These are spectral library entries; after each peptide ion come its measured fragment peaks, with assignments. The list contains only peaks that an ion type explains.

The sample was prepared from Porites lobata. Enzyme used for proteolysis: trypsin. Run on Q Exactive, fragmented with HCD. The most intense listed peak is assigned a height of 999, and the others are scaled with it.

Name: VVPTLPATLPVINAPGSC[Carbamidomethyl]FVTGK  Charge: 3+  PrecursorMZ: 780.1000
171.149 215 a2
199.144 118 b2
204.134 74 y2
252.134 80 internal-PAT-H2O
270.145 139 internal-PAT
294.181 188 internal-PTL-H2O
299.171 40 internal-INA
305.182 152 y3
310.212 68 internal-LPV
312.192 99 internal-PTL
383.229 90 internal-TLPA
404.250 45 y4
411.260 86 internal-VPTL
424.255 159 internal-PVIN
476.732 466 y9^2
480.282 43 internal-PTLPA
492.318 64 b5-H2O
495.292 113 internal-PVINA
510.329 74 b5
512.250 55 y10^2
549.213 50 internal-PGSC[Carbamidomethyl]F
579.349 46 internal-PATLPV
581.329 84 internal-PTLPAT
648.281 95 internal-PGSC[Carbamidomethyl]FV
711.348 45 y6
723.873 47 y14^2
798.381 49 y7
855.402 125 y8
874.539 48 b9-H2O
934.446 42 y9-H2O
952.455 999 y9
1023.493 127 y10
1137.535 185 y11
1250.619 68 y12
1446.740 147 y14
Confidence: 99%